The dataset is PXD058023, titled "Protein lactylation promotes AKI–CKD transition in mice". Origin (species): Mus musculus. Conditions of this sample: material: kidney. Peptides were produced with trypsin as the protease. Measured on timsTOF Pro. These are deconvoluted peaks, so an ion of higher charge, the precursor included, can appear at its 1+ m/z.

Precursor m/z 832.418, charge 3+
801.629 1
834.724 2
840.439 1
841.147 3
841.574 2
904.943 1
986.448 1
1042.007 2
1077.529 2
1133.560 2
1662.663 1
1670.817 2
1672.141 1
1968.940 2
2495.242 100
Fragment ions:
904.94 → y_15++
1968.94 → y_16 +C(cam)
1133.56 → y_19++ +IAI
2495.24 → precursor
Sequence: TQIAIC(cam)PNNHEVHIYEK(hib)SGAK
Estimated probability: 0.25
Could also be: TQIAIC(cam)PNNHEVHIYEKSGAK(hib) 0.10
Measured neutral mass: 2494.232 Da